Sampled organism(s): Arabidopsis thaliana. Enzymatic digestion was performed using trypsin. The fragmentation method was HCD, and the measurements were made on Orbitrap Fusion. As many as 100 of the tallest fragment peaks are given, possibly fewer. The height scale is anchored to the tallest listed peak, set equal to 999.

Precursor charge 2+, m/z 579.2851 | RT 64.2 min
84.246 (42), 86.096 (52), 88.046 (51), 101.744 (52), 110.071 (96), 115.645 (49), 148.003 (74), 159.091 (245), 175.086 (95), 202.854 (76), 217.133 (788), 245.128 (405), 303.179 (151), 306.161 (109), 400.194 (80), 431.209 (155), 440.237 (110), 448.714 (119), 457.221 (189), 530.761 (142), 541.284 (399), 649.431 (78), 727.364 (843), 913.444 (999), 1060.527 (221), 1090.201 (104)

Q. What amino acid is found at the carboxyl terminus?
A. The residue is arginine (R).

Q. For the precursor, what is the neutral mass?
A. First m/z − 1.00728, then × 2: 1156.556 Da.

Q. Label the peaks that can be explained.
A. 110.071 = imm. H; 159.091 = imm. W; 217.133 = a2; 245.128 = b2; 303.179 = y2; 431.209 = b3; 440.237 = y3; 448.714 = y6-NH3++; 457.221 = y6++; 530.761 = y7++; 541.284 = y4; 727.364 = y5; 913.444 = y6; 1060.527 = y7

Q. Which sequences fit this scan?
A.
1) PFWWTHQR | 0.99

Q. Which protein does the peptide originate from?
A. Pre-mRNA-processing-splicing factor 8A (PRP8A, Q9SSD2), residues 1476 to 1483; the same sequence is also encoded elsewhere (other genes: 7).

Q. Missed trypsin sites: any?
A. No.